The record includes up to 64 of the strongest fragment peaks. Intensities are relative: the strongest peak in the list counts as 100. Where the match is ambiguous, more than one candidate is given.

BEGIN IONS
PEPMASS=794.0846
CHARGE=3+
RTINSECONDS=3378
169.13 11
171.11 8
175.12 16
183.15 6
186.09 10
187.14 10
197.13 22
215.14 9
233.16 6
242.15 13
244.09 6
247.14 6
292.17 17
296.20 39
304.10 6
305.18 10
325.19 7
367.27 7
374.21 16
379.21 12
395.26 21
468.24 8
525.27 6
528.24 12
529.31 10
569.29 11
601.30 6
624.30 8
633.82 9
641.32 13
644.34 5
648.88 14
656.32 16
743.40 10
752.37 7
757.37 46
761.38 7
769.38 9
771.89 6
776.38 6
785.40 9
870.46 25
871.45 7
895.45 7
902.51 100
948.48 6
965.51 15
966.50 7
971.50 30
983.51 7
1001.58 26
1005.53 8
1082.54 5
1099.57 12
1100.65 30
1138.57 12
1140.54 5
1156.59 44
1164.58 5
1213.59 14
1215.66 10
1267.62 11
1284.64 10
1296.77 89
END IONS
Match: VANNEIQLTIQGQTITSTYGTK
Posterior probability: 0.99
Elemental formula: C102H170N28O37 | Calculated mass: 2379.2282 Da | Mass error: +1.6 ppm | Precursor neutral mass: 2379.232 Da
Peak annotations: 305.18 y3, 468.24 y4, 569.29 y5, 656.32 y6, 757.37 y7, 870.46 y8, 971.50 y9, 1099.57 y10, 1156.59 y11, 1284.64 y12, 171.11 b2, 528.24 b5, 641.32 b6, 769.38 b7, 983.51 b9, 1082.54 y10-NH3, 1138.57 y11-H2O, 1267.62 y12-NH3, 633.82 y12-H2O^2+, 624.30 b6-NH3, 752.37 b7-NH3, 965.51 b9-H2O, 966.50 b9-NH3
Probably co-isolated: VRGFNSFGNNAPLYVVDGVPTR, charge 3, m/z 793.75; its peaks: 175.12 y1, 529.31 y5, 743.40 y7, 1005.53 y9, 1215.66 y11

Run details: The sample was sourced from Maribacter sp. MAR_2009_72. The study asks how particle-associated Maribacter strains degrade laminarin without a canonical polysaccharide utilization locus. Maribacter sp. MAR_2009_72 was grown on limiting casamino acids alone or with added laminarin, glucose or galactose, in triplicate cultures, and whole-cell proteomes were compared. Recorded for this sample: strain: MAR_2009_72 (DSM 29384); material: cells; medium: HaHa_100V with 0.3 g/L casamino acids; treatment: galactose; dose: 2 g/L; time: harvest at OD600 0.25. Proteolysis was carried out with trypsin. Instrument: Q Exactive HF, HCD.